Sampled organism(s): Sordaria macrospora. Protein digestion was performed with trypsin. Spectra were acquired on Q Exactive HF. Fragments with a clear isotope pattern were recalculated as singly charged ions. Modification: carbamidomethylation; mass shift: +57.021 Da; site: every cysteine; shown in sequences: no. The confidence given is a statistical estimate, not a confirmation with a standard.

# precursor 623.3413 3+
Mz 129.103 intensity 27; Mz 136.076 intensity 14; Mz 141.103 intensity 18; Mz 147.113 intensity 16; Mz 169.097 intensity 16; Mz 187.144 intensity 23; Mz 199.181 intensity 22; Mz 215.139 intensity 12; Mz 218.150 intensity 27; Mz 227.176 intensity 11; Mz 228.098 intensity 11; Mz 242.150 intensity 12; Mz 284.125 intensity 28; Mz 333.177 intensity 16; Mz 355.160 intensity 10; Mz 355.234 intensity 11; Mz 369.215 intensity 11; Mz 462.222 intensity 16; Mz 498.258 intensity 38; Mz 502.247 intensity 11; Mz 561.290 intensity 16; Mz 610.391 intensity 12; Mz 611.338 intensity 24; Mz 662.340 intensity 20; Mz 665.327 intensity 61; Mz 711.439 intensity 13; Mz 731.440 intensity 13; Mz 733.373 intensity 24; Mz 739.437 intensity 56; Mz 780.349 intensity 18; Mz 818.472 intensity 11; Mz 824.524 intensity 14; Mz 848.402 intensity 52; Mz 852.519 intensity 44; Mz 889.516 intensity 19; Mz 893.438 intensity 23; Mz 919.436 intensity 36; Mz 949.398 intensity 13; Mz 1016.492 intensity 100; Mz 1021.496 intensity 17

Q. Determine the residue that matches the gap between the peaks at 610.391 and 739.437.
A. That is a gap of 129.046, so it matches glutamate (E) (residue mass 129.043).

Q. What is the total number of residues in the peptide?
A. 18 amino acid residues.

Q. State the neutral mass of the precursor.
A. From (m/z − 1.00728) × 3 we get 1867.002 Da.

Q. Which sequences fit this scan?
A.
1) KLPASLELPADATVEDAK, 0.99

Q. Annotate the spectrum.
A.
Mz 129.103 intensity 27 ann y1-18; Mz 136.076 intensity 14 ann ?; Mz 141.103 intensity 18 ann int PA-28; Mz 147.113 intensity 16 ann y1; Mz 169.097 intensity 16 ann int PA; Mz 187.144 intensity 23 ann ?; Mz 199.181 intensity 22 ann ?; Mz 215.139 intensity 12 ann ?; Mz 218.150 intensity 27 ann y2; Mz 227.176 intensity 11 ann ?; Mz 228.098 intensity 11 ann ?; Mz 242.150 intensity 12 ann ?; Mz 284.125 intensity 28 ann int PAD; Mz 333.177 intensity 16 ann y3; Mz 355.160 intensity 10 ann int PADA; Mz 355.234 intensity 11 ann ?; Mz 369.215 intensity 11 ann int LPAS; Mz 462.222 intensity 16 ann y4; Mz 498.258 intensity 38 ann int PASLE; Mz 502.247 intensity 11 ann ?; Mz 561.290 intensity 16 ann y5; Mz 610.391 intensity 12 ann b6; Mz 611.338 intensity 24 ann int PASLEL; Mz 662.340 intensity 20 ann y6; Mz 665.327 intensity 61 ann ?; Mz 711.439 intensity 13 ann a7; Mz 731.440 intensity 13 ann ?; Mz 733.373 intensity 24 ann y7; Mz 739.437 intensity 56 ann b7; Mz 780.349 intensity 18 ann ?; Mz 818.472 intensity 11 ann ?; Mz 824.524 intensity 14 ann a8; Mz 848.402 intensity 52 ann y8; Mz 852.519 intensity 44 ann b8; Mz 889.516 intensity 19 ann ?; Mz 893.438 intensity 23 ann ?; Mz 919.436 intensity 36 ann y9; Mz 949.398 intensity 13 ann ?; Mz 1016.492 intensity 100 ann y10; Mz 1021.496 intensity 17 ann ?

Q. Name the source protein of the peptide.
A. very-long-chain enoyl-CoA reductase (SMACR_04071, A0A8S8ZID6), residues 20 to 37.

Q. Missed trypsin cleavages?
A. Total missed: 1 (after K1).

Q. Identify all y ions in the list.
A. y1, y2, y3, y4, y5, y6, y7, y8, y9 and y10.

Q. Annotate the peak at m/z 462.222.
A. Assignment for m/z 462.222: y4, i.e. the last 4 residues (EDAK), charge 1+.